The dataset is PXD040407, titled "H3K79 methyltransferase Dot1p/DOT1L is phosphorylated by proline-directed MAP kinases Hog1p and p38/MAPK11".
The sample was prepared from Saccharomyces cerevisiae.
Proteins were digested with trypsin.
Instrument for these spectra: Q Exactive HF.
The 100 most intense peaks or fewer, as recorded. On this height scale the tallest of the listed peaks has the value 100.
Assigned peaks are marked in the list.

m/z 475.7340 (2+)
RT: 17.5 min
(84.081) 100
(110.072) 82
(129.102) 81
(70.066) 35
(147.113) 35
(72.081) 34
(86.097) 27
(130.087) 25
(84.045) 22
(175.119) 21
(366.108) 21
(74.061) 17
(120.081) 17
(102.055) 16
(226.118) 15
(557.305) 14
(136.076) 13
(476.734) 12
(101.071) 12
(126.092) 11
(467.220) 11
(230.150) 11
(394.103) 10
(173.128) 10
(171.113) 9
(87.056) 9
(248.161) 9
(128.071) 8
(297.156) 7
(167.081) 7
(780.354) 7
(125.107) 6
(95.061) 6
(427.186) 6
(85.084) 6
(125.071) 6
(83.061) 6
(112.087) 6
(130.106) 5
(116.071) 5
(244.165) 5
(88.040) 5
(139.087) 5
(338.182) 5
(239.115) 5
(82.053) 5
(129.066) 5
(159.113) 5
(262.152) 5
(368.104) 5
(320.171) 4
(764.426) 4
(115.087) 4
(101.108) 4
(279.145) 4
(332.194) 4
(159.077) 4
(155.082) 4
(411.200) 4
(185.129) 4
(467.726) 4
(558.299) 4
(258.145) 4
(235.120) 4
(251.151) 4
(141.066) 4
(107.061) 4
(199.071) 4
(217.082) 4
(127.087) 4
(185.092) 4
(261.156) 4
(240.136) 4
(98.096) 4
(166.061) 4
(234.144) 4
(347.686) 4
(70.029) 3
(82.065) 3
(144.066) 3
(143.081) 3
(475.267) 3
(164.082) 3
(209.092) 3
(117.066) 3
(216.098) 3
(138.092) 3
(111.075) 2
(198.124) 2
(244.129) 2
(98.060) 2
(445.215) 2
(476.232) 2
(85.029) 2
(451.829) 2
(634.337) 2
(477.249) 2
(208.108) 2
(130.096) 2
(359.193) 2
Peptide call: no reliable match
Neutral mass: 949.453 Da